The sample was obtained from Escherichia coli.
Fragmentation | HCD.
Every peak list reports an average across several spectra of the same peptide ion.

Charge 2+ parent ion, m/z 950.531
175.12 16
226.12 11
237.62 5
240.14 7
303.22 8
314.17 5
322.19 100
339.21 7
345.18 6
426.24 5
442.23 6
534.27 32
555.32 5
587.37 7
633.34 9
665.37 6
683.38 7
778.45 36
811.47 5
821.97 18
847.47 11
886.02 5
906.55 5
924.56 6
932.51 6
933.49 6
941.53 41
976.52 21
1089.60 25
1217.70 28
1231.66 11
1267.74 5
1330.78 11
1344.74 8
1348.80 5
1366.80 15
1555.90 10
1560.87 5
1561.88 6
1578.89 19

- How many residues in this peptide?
  Peptide length = 16 residues.

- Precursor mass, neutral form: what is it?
  1899.047 Da, i.e. (m/z − 1.00728) × 2.

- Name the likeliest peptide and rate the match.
  1) EKSPQIKIETLVPDFR [high, 99%]

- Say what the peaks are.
  175.12 is y1 | 322.19 is y2 | 534.27 is y4 | 633.34 is y5 | 847.47 is y7 | 976.52 is y8 | 1089.60 is y9 | 1217.70 is y10 | 1330.78 is y11 | 1555.90 is y13 | 778.45 is y13^2 | 821.97 is y14^2 | 886.02 is y15^2 | 345.18 is b3 | 442.23 is b4 | 683.38 is b6 | 811.47 is b7 | 924.56 is b8 | 1267.74 is b11 | 1366.80 is b12 | 1578.89 is b14 | 240.14 is b2-18 | 665.37 is b6-18 | 906.55 is b8-18 | 1348.80 is b12-18 | 1560.87 is b14-18 | 941.53 is p-18^2 | 226.12 is PQ internal | 339.21 is PQI internal | 426.24 is SPQI internal | 1561.88 is b14-18 iso1

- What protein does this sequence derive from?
  Lipoyl synthase (lipA, P60716), residues 158 to 173.

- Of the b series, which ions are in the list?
  b3, b4, b6, b7, b8, b11, b12 and b14.

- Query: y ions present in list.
  y1, y2, y4, y5, y7, y8, y9, y10, y11, y13, y14 and y15.